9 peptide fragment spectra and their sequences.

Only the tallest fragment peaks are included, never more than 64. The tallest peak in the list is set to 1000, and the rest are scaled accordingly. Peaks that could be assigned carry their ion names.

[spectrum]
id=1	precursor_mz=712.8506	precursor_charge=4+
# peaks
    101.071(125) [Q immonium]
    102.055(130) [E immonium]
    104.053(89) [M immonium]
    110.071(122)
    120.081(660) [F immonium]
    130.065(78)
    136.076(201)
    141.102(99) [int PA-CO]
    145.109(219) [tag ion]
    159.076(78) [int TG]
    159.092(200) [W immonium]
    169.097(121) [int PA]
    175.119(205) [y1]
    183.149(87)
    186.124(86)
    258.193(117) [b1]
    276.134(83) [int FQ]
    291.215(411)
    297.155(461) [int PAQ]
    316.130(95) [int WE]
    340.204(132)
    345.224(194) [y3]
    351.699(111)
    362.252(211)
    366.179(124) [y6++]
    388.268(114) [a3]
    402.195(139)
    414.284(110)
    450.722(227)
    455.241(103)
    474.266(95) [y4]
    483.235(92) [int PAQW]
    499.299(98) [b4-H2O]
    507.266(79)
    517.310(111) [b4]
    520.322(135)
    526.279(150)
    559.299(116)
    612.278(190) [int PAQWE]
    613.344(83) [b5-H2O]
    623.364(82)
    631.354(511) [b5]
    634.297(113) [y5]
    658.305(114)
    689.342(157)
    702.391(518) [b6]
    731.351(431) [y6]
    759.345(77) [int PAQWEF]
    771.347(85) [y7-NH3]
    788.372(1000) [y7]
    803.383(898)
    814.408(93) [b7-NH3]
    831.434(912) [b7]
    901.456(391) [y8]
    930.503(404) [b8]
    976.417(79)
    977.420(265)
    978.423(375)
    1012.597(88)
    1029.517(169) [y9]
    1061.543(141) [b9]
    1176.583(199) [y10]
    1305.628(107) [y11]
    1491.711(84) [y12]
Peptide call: [iTRAQ4plex]-ITGTNAEVMPAQWEFQIGPC[Carbamidomethyl]EGIR
Match probability: 0.99
Intensity explained: 66%; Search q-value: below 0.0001; Source protein: Glutamine synthetase (Glul, P15105)

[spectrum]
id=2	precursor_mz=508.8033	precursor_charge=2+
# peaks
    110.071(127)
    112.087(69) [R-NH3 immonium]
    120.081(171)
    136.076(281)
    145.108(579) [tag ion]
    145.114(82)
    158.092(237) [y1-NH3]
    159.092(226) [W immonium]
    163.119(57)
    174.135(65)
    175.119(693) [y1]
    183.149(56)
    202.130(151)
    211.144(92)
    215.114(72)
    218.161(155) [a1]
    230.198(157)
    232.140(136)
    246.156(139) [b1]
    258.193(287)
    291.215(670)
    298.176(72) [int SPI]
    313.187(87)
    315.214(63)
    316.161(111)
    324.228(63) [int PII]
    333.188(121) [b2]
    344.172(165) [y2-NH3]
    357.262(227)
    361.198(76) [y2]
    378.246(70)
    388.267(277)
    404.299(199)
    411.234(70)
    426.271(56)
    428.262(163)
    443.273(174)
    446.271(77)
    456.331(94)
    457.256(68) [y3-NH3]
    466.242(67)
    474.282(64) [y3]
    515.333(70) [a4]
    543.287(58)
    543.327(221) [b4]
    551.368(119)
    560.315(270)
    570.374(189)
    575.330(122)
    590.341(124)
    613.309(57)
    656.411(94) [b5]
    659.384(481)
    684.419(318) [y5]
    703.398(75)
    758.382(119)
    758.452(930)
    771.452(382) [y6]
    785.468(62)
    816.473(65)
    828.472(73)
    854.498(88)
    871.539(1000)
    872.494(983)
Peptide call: [iTRAQ4plex]-TSPIIWR
Match probability: 0.98
Intensity explained: 30%; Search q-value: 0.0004; Source protein: Putative malate dehydrogenase 1B (Mdh1b, Q5F204)

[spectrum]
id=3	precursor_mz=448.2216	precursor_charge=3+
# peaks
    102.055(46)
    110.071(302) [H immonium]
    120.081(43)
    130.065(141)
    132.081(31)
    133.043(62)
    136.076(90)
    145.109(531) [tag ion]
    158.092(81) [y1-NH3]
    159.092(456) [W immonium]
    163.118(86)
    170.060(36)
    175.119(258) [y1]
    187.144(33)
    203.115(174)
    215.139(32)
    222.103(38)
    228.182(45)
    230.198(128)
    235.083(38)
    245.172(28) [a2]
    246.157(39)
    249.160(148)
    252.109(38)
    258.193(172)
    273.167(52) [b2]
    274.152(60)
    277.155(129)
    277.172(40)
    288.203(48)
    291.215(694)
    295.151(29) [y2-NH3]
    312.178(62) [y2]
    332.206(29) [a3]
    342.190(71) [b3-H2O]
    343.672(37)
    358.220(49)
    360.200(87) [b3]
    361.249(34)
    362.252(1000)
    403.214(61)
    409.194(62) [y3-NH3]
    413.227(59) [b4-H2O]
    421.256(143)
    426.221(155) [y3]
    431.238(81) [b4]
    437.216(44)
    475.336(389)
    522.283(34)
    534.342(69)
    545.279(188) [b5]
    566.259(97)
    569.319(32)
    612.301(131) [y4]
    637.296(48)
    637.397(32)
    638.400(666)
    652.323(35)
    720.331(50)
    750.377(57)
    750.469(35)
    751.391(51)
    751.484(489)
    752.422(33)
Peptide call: [iTRAQ4plex]-GASANWWNHR
Match probability: 0.99
Intensity explained: 31%; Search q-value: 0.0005; Source protein: Acyl-CoA 6-desaturase (Fads2, Q9Z0R9)

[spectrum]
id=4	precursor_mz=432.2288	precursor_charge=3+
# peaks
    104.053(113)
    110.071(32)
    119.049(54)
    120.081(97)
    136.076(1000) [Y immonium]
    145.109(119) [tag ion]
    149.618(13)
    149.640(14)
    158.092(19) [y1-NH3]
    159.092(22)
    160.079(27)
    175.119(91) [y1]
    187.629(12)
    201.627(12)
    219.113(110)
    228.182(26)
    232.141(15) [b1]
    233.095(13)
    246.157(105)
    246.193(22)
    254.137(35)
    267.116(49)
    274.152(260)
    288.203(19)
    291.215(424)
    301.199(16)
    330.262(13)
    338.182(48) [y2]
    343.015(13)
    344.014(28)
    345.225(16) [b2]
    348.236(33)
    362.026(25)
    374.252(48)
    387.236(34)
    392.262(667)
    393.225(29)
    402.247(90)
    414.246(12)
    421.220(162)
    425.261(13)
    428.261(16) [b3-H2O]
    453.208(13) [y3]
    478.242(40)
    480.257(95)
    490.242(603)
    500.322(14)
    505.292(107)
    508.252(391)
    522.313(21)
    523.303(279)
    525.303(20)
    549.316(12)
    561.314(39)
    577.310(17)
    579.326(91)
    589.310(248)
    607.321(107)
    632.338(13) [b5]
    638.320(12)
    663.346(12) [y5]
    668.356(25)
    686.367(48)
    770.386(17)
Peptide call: [iTRAQ4plex]-SITADPLDYR
Match probability: 0.98
Intensity explained: 22%; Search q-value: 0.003; Source protein: Nuclear pore complex protein Nup98-Nup96 (Nup98, Q6PFD9)

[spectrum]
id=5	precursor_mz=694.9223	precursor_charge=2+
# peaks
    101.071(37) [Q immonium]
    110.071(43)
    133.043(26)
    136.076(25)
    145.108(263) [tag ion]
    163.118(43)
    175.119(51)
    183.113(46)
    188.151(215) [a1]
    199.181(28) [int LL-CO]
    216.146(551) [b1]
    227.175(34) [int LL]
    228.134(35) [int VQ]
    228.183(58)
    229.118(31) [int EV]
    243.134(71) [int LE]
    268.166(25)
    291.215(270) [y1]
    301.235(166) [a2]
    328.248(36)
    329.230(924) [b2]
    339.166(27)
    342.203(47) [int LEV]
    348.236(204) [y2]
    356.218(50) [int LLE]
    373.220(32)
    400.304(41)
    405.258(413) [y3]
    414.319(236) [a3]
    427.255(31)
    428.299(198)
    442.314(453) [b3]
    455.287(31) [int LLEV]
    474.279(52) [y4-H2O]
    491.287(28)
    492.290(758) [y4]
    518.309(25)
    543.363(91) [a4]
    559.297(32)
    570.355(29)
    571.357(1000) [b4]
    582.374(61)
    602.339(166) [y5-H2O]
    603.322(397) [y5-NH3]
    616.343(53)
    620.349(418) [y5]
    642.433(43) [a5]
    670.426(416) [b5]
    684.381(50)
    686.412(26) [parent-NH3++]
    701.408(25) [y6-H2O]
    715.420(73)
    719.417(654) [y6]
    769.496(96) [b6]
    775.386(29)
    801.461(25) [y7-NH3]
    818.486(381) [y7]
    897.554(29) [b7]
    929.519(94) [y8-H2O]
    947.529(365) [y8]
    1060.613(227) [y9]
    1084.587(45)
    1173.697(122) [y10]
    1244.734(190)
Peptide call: [iTRAQ4plex]-ALLEVVQSGGK[iTRAQ4plex]
Match probability: 0.99
Intensity explained: 88%; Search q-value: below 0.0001

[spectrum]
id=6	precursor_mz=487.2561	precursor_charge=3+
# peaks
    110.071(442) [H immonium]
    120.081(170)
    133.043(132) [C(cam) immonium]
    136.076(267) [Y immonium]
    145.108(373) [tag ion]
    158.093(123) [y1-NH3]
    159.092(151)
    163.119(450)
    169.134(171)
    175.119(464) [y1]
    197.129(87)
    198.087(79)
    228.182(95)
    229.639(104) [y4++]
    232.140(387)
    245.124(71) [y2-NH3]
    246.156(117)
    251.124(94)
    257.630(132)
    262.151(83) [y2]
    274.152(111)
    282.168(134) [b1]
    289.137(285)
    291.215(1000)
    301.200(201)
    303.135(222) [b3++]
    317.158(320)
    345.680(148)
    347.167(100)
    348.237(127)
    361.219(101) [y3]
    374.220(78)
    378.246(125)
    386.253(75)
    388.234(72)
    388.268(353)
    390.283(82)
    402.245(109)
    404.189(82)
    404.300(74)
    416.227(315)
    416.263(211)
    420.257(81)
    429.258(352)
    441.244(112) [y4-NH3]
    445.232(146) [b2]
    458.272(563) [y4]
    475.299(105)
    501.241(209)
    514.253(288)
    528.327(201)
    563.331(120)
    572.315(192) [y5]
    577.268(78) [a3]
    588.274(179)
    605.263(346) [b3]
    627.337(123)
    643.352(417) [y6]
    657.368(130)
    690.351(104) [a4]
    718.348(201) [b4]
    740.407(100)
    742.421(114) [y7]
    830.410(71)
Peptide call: [iTRAQ4plex]-HYC[Carbamidomethyl]IVANPVSR
Match probability: 0.99
Intensity explained: 38%; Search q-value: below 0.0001; Source protein: Major vault protein (Mvp, Q9EQK5)

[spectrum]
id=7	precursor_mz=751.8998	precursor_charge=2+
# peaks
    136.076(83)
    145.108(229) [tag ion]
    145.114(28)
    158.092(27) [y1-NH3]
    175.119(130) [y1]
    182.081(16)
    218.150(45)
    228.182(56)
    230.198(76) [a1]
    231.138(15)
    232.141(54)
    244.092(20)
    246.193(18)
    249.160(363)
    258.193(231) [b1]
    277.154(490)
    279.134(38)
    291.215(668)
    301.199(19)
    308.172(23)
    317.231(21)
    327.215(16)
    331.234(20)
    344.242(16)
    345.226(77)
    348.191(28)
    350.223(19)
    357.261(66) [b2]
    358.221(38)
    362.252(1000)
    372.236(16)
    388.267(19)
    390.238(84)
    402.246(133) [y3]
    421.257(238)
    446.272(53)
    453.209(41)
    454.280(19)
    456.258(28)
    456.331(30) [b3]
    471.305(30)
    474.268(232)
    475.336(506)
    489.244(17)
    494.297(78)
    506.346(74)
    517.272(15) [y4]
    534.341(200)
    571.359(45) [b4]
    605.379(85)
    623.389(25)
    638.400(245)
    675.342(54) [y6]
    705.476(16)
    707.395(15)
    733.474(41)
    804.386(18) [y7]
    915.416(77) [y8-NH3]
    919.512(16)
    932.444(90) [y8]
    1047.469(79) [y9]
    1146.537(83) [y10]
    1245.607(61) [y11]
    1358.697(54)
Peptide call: [iTRAQ4plex]-LVVDQESADQVR
Match probability: 0.99
Intensity explained: 21%; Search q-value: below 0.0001; Source protein: Dynein, axonemal, heavy chain 6 (Dnah6, E9Q0B6)

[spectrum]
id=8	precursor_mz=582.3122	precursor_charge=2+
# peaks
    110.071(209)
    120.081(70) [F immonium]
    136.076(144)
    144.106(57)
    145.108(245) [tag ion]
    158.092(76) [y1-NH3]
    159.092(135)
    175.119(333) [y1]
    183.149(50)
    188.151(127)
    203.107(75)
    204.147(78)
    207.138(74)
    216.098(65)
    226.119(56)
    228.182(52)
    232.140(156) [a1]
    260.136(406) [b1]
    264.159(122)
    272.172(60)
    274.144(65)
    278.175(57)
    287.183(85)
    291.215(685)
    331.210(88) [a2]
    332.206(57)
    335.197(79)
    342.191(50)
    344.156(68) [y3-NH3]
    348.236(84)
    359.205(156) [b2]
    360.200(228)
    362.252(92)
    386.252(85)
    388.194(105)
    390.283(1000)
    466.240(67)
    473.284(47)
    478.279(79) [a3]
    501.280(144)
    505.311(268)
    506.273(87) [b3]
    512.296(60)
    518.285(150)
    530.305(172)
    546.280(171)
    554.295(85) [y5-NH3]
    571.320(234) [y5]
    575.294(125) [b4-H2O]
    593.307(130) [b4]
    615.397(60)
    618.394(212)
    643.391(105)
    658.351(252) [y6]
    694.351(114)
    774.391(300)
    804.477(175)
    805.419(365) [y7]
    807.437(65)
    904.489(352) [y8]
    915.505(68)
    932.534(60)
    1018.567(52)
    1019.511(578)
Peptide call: [iTRAQ4plex]-DVFSPIGER
Match probability: 0.99
Intensity explained: 33%; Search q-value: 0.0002; Source protein: Puromycin-sensitive aminopeptidase (Npepps, Q11011)

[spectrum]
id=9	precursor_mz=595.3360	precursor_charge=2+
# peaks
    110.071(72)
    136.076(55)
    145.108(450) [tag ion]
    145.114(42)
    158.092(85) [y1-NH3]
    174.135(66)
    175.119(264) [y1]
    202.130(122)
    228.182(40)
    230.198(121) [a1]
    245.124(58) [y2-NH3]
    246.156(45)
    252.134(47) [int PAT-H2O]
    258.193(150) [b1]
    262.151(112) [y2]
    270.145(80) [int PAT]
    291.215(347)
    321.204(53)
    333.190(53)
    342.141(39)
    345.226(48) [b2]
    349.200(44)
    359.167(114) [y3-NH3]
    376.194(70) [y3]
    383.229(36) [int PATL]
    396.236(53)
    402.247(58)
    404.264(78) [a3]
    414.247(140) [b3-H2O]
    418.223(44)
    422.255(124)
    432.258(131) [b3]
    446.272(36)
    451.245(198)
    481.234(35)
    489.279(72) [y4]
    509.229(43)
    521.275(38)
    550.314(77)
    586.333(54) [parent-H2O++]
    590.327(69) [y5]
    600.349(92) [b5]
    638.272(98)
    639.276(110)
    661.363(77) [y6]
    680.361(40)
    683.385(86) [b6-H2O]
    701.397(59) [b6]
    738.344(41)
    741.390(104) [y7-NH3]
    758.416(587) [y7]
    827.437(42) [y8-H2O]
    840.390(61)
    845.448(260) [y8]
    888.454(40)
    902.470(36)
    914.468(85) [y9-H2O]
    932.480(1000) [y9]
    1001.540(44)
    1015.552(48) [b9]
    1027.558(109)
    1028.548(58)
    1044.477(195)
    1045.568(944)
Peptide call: [iTRAQ4plex]-LSSPATLNSR
Match probability: 0.99
Intensity explained: 57%; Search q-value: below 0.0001; Source protein: Trypsin (P00761)

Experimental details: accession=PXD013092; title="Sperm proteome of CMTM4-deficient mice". The biological material was derived from Mus musculus. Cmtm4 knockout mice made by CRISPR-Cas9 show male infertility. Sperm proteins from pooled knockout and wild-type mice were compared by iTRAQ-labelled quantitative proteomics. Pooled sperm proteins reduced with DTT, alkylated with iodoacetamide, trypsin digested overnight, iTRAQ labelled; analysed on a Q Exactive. Sample details: material: sperm; itraq mix: Cmtm4 knockout and wild type. Peptides were generated by digestion with trypsin. The data come from Q Exactive.